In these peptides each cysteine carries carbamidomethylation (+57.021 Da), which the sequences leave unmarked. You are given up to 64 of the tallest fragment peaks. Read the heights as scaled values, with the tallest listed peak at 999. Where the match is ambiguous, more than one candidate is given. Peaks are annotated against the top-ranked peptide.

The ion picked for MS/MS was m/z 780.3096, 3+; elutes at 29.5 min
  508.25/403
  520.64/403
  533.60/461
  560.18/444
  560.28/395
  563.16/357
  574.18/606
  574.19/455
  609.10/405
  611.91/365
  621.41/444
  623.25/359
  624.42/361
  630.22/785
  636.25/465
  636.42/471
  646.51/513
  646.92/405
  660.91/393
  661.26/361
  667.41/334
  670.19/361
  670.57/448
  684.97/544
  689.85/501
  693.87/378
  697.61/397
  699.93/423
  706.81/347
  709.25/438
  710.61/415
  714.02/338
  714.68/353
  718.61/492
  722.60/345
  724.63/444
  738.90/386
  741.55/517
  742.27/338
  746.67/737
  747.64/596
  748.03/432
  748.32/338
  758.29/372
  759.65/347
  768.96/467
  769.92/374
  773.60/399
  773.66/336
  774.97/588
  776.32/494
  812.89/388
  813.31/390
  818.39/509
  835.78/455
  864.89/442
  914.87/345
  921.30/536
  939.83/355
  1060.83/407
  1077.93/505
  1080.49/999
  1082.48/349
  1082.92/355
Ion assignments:
y6: 818.39
y8: 1080.49
y15+++: 718.61
b9++: 630.22
b16++: 1082.92
p-H3PO4+++: 747.64
Top hit: GQY[+79.9663]EHY[+79.9663]HAIFDQMQQQR
Conf.: tentative
Alternative assignments: none found

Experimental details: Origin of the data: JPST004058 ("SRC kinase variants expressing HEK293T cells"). Sample: Homo sapiens. Experimental condition: strain: HEK293T; material: cell lysate; extract: TiO2 phosphopeptide enrichment. Proteolysis: trypsin.